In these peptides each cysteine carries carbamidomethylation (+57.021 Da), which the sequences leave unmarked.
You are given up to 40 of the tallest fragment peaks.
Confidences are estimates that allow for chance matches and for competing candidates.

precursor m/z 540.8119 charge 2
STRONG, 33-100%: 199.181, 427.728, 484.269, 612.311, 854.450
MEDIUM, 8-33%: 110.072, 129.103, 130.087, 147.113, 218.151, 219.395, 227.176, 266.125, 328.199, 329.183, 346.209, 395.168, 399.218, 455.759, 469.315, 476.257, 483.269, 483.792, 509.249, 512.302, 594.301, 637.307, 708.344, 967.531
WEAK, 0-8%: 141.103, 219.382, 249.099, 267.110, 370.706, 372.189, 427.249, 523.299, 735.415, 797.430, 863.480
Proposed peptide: LLK[+114.0429]EHQAK, 99%
Modifications: a diglycine remnant of ubiquitin on K3
Molecular formula: C47H81N15O14
Precursor mass error: +0.5 ppm
Intensity explained: 83%
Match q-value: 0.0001
Protein match: Biogenesis of lysosome-related organelles complex 1 subunit 1 (BLOC1S1, P78537)
Residues: 33-40
Protein's organism: Homo sapiens
Peak identities:
imm H 110.072
y1-H2O+ 129.103
y1-NH3+ 130.087
y1+ 147.113
a2+ 199.181
y2+ 218.151
b2+ 227.176
EH-H2O internal 249.099
HQ internal 266.125
EH internal 267.110
y3-H2O+ 328.199
y3-NH3+ 329.183
y3+ 346.209
K[+114.0429]E internal 372.189
EHQ internal 395.168
y6++ 427.728
b3+ 469.315
y4+ 483.269
y7++ 484.269
K[+114.0429]EH internal 509.249
y5-H2O+ 594.301
y5+ 612.311
K[+114.0429]EHQ internal 637.307
b5+ 735.415
y6+ 854.450
b6+ 863.480
y7+ 967.531

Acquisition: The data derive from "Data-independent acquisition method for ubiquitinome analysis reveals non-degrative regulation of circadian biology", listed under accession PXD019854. Sample organism: Homo sapiens. The study develops a data-independent acquisition workflow for antibody-enriched diGly (ubiquitin remnant) peptides and applies it to TNF signaling and the circadian ubiquitinome in human cell lines. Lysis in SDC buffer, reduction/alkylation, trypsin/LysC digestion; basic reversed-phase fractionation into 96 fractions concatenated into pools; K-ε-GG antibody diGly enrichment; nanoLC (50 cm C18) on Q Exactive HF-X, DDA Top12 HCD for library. The sample: strain: U2OS; material: cells; treatment: MG132 (proteasome inhibitor); dose: 10 µM; time: 4 h; medium: DMEM with 10% fetal bovine serum; extract: diGly (K-ε-GG) antibody enrichment; fraction: pool P1. The proteins underwent trypsin digestion. Spectra were acquired by HCD fragmentation.